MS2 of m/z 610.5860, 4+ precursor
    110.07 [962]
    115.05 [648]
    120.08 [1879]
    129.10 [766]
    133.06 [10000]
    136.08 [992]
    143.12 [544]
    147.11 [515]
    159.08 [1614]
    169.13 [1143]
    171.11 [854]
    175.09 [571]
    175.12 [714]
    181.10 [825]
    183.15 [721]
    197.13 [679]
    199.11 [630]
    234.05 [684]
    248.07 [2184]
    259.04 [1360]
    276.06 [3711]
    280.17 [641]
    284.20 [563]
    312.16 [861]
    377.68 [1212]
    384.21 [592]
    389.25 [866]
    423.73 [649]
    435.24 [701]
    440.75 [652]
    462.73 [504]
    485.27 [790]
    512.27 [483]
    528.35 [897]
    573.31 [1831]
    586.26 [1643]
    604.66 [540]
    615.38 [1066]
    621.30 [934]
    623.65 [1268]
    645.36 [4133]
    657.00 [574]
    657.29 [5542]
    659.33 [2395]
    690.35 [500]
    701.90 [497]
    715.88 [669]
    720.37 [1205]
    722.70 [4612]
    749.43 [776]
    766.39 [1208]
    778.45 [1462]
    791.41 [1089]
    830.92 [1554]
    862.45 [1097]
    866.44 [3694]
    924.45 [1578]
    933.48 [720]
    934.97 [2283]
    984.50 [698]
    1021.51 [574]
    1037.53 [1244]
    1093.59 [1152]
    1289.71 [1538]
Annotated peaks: y_1 +K at 147.11; y_4 +PVK(cam) at 528.35; y_5 +S at 615.38; y_6 +Y at 778.45; y_9 +DSL at 1093.59; y_11 +PV at 1289.71; y_11 2+ at 645.36; y_12 2+ +I at 701.90; b_5 at 586.26; b_6 +A at 657.29; b_7 2+ +P at 377.68; b_9 +IG at 924.45; b_9 2+ at 462.73; b_10 +L at 1037.53; y_1-H2O at 129.10; b_15-NH3 2+ at 766.39; internal IGL at 284.20; internal PVD at 312.16; internal PVDSL at 512.27; immonium Y at 136.08
Best candidate: NRAEDAPIGLIPVDSLYSPVK(cam)K (prob. 0.70)
Precursor neutral mass: 2438.315 Da

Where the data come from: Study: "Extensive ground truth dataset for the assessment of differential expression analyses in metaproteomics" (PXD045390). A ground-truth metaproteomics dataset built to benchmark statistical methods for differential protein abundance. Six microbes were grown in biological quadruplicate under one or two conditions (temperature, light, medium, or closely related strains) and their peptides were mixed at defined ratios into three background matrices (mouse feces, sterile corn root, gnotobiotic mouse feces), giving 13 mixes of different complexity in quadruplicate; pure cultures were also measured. Protein cleavage by trypsin. Peptides were fragmented with HCD and the spectra were recorded on Orbitrap Exploris 480.